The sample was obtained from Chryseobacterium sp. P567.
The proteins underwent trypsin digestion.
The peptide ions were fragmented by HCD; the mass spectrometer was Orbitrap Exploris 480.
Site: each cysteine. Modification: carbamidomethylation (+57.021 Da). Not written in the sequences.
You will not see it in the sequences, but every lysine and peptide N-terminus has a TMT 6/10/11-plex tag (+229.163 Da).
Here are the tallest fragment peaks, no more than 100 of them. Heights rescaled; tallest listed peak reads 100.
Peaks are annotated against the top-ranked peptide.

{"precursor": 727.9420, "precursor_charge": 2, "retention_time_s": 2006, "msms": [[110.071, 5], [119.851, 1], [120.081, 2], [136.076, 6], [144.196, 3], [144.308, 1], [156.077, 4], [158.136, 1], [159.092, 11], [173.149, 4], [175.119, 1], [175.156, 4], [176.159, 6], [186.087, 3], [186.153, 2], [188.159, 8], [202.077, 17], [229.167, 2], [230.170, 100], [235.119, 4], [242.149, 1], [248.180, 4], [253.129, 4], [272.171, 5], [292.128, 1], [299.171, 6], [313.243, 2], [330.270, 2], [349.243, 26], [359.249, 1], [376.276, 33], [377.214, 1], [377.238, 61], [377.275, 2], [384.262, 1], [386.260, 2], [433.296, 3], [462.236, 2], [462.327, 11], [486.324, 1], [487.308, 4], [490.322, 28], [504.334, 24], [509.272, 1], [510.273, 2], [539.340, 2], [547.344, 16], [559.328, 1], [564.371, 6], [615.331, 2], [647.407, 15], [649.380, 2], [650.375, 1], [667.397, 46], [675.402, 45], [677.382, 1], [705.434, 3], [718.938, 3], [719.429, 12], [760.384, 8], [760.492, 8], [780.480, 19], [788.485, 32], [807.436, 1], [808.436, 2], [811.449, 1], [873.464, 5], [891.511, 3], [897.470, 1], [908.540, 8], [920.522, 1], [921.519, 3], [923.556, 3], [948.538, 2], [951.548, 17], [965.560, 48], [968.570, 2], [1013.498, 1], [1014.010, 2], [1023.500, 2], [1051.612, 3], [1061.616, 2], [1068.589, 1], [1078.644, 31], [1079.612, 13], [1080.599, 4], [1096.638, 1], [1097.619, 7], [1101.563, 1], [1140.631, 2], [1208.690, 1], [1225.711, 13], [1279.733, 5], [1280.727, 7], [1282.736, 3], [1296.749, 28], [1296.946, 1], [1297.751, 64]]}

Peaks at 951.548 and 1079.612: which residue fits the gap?
Between the peaks lies a gap of 128.064, matching glutamine (Q), for which the residue mass is 128.059.

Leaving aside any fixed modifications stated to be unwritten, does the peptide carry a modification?
No, nothing to report.

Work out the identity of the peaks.
376.276 [y1] | 504.334 [y2] | 667.397 [y3] | 780.480 [y4] | 908.540 [y5] | 965.560 [y6] | 1078.644 [y7] | 377.238 [b1] | 490.322 [b2] | 547.344 [b3] | 675.402 [b4] | 788.485 [b5] | 951.548 [b6] | 1079.612 [b7] | 359.249 [y1-NH3] | 486.324 [y2-H2O] | 487.308 [y2-NH3] | 650.375 [y3-NH3] | 891.511 [y5-NH3] | 948.538 [y6-NH3] | 349.243 [a1] | 462.327 [a2] | 647.407 [a4] | 760.492 [a5] | 923.556 [a6] | 1051.612 [a7] | 718.938 [precursor-H2O(2+)] | 719.429 [precursor-NH3(2+)] | 186.087 [internal GQ] | 242.149 [internal QI] | 292.128 [internal YQ] | 299.171 [internal IGQ] | 462.236 [internal GQIY] | 120.081 [imm. F] | 136.076 [imm. Y] | 230.170 [intact tag]

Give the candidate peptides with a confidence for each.
FIGQIYQK
Confidence: 0.99

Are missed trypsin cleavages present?
Count: 0.

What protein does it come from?
DNA 3'-5' helicase (EU348_15450, A0A411DQ55, Chryseobacterium indologenes), residues 173 to 180.